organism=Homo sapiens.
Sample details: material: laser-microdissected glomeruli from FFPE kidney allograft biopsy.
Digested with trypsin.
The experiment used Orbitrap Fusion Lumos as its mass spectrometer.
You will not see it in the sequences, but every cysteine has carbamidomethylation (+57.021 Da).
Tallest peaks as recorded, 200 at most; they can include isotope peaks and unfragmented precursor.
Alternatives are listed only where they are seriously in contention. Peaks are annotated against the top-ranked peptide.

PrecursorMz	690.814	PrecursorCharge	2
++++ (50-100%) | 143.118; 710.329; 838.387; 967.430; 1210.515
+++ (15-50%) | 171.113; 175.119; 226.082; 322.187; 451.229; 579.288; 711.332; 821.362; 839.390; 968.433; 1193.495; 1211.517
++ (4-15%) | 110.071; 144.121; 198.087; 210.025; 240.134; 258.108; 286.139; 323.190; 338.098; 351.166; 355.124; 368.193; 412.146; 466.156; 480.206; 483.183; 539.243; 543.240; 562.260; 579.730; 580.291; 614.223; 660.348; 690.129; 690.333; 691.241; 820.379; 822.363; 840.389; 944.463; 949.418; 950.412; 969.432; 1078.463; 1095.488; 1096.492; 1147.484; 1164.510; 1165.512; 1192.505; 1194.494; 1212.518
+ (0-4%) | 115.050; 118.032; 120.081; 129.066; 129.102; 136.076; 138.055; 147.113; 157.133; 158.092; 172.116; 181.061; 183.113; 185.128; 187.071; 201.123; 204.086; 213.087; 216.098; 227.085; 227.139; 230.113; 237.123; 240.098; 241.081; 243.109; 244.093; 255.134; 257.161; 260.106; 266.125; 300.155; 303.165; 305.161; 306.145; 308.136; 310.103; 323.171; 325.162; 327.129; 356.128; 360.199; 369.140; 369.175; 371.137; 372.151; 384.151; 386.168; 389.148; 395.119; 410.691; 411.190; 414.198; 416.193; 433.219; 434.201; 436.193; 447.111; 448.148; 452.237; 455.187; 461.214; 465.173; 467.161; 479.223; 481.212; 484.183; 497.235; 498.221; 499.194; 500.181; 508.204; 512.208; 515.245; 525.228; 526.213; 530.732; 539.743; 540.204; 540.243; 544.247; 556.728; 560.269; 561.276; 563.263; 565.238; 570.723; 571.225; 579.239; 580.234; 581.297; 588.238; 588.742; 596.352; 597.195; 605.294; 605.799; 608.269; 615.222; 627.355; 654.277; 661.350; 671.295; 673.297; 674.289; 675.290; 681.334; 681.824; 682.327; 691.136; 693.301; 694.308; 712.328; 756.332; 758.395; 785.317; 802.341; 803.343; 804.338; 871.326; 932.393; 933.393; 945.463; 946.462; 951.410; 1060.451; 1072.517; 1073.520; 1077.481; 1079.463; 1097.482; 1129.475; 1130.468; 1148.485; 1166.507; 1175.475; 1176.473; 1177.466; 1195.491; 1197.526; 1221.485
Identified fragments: 175.119 (y(1)), 322.187 (y(2)), 451.229 (y(3)), 579.288 (y(4)), 710.329 (y(5)), 838.387 (y(6)), 967.430 (y(7)), 1095.488 (y(8)), 1210.515 (y(9)), 171.113 (b(2)), 286.139 (b(3)), 414.198 (b(4)), 543.240 (b(5)), 671.295 (b(6)), 802.341 (b(7)), 158.092 (y(1)-17), 305.161 (y(2)-17), 433.219 (y(3)-18), 434.201 (y(3)-17), 561.276 (y(4)-18), 562.260 (y(4)-17), 693.301 (y(5)-17), 820.379 (y(6)-18), 821.362 (y(6)-17), 410.691 (y(6)-18^2), 949.418 (y(7)-18), 1077.481 (y(8)-18), 1078.463 (y(8)-17), 539.243 (y(8)-18^2), 1192.505 (y(9)-18), 1193.495 (y(9)-17), 525.228 (b(5)-18), 526.213 (b(5)-17), 654.277 (b(6)-17), 785.317 (b(7)-17), 143.118 (a(2)), 515.245 (a(5)), 216.098 (internal S[Formyl]Q-28), 226.082 (internal S[Formyl]Q-18), 230.113 (internal QE-28), 240.098 (internal QE-18), 244.093 (internal S[Formyl]Q), 258.108 (internal QE), 260.106 (internal QM), 371.137 (internal EQM-18), 386.168 (internal QEQ), 389.148 (internal EQM), 120.081 (Imm-F), 144.121 (a(2) iso1), 172.116 (b(2) iso1), 227.085 (internal S[Formyl]Q-18 iso1), 323.190 (y(2) iso1), 411.190 (y(6)-18^2 iso1), 452.237 (y(3) iso1), 539.743 (y(8)-18^2 iso1), 540.243 (y(8)-18^2 iso2), 544.247 (b(5) iso1), 563.263 (y(4)-17 iso1), 580.291 (y(4) iso1), 581.297 (y(4) iso2), 694.308 (y(5)-17 iso1), 711.332 (y(5) iso1), 712.328 (y(5) iso2), 822.363 (y(6)-17 iso1), 839.390 (y(6) iso1), 840.389 (y(6) iso2), 968.433 (y(7) iso1), 969.432 (y(7) iso2), 1079.463 (y(8)-17 iso1), 1096.492 (y(8) iso1), 1194.494 (y(9)-17 iso1), 1195.491 (y(9)-17 iso2), 1211.517 (y(9) iso1), 1212.518 (y(9) iso2)
Potential peptides:
#1 GIS[Formyl]QEQMQEFR: 90%
PTMs: formylation on S3; Elemental formula: C57H89N17O21S; Matched intensity: 73%; Bond coverage: 9 of 10; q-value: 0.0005; Source protein: Alpha-actinin-4 (ACTN4, O43707); Organism: Homo sapiens; Stretches of unproven order: G1-I2